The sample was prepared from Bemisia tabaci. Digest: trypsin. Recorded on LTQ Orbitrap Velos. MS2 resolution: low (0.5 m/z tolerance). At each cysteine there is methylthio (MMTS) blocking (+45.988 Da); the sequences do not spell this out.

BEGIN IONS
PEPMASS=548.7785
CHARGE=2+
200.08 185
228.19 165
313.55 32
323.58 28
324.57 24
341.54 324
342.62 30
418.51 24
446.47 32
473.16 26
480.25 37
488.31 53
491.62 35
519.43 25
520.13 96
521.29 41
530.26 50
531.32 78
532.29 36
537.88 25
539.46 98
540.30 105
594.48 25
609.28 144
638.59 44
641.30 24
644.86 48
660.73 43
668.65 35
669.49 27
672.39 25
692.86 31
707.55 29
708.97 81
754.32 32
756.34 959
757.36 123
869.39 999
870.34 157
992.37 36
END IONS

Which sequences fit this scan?
1) NLLFECALK - almost certain, 99%

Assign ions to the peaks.
869.39,y(7)+
756.34,y(6)+
200.08,a(2)+
228.19,b(2)+
870.34,y(7)+ isotope
609.28,y(5)+
757.36,y(6)+ isotope
539.46,p-H2O++
488.31,b(4)+
480.25,y(4)+

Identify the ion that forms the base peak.
m/z 869.39: y(7)+, the last 7 residues (LFECALK), charge 1+.